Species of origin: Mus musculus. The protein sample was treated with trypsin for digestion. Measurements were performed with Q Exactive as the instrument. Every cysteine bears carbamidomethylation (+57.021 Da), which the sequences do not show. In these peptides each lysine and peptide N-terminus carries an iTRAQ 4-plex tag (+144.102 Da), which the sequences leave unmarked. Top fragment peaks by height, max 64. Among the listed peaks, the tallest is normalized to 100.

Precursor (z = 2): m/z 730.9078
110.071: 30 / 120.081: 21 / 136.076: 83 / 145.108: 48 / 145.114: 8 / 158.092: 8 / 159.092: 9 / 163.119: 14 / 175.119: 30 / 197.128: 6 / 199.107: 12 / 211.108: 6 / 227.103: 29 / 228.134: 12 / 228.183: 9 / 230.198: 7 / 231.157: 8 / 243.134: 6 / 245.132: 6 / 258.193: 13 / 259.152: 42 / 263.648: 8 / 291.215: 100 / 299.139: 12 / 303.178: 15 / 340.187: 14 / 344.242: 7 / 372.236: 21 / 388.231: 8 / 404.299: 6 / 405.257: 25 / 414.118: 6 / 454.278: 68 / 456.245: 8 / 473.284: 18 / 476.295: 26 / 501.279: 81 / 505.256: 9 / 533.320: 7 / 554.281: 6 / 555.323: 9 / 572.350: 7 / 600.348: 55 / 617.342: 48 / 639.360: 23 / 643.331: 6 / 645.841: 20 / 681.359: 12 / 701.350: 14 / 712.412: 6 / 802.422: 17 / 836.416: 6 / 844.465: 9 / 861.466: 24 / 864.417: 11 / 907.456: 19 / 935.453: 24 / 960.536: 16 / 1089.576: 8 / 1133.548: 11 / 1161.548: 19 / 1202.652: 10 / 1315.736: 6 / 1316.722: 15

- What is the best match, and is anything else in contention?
  NLEVMLYYK (confidence 0.99)

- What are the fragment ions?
  136.076 = immonium Y | 145.108 = tag ion | 231.157 = a1 | 243.134 = LE internal | 245.132 = ML internal | 259.152 = b1 | 291.215 = y1 | 344.242 = a2 | 372.236 = b2 | 454.278 = y2 | 473.284 = a3 | 501.279 = b3 | 572.350 = a4 | 600.348 = b4 | 617.342 = y3 | 712.412 = y4-H2O | 844.465 = b6 | 861.466 = y5 | 960.536 = y6 | 1089.576 = y7 | 1202.652 = y8

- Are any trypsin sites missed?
  The peptide contains none.

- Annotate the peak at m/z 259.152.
  The ion observed at m/z 259.152 is b1. It represents the first residue (N), charge 1+.